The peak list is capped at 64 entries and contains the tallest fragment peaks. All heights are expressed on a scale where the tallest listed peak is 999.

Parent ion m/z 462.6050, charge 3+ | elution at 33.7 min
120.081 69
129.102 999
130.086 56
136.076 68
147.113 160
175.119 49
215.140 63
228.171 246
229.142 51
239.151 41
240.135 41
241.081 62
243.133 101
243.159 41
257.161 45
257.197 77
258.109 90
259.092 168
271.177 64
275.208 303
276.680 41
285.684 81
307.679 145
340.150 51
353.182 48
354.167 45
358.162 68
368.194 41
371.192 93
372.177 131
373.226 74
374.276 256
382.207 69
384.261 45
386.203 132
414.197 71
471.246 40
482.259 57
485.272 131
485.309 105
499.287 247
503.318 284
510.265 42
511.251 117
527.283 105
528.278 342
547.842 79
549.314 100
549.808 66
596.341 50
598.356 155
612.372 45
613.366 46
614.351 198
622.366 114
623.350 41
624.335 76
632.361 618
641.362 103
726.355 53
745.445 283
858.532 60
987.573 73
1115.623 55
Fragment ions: y1 +K at 147.113; y2 +K at 275.208; y3 +V at 374.276; y4 +E at 503.318; y5 +E at 632.361; y6 +L at 745.445; y6^2 at 373.226; y7 +L at 858.532; y8 +E at 987.573; y9 +Q at 1115.623; y10^2 +K at 622.366; b2 +(+43.01)-VK at 271.177; b4 +QE at 528.278; b5 +L at 641.362; y1-H2O at 129.102; y1-NH3 at 130.086; y2-H2O at 257.197; y4-H2O at 485.309; y4-H2O^2 at 243.159; y5-H2O at 614.351; y5-H2O^2 at 307.679; y9-H2O^2 at 549.314; y9-NH3^2 at 549.808; y10-H2O^2 at 613.366; b3-NH3 at 382.207; b4-H2O at 510.265; b4-NH3 at 511.251; b5-H2O at 623.350; b5-NH3 at 624.335; int. EL-CO at 215.140; int. VK at 228.171; int. EE-H2O at 241.081; int. EL at 243.133; int. KQ at 257.161; int. QE at 258.109; int. EE at 259.092; int. EEV-H2O at 340.150; int. QEL-H2O at 353.182; int. LEE-H2O at 354.167; int. EEV at 358.162; int. KQE-H2O at 368.194; int. QEL at 371.192; int. LEE at 372.177; int. KQE at 386.203; int. LEEV at 471.246; int. KQEL at 499.287
Peptide call: (+43.01)-VKQELLEEVKK
ID confidence: 0.99
Molecular formula: C61H108N16O20 | Monoisotopic mass: 1384.7926 Da | Error: +0.4 ppm | Matched intensity: 84% | Bonds covered: 10 of 10 | Organism: Homo sapiens | Order not shown by the fragments: none

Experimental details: organism=Homo sapiens. The sample: clinical group: histologically normal; time: adult; material: natural killer cells; extract: basic reversed-phase peptide fractionation; method: basic reversed-phase fractionation, LTQ Orbitrap Elite; fraction: 23. The protease here was trypsin. Fragmentation technique: HCD.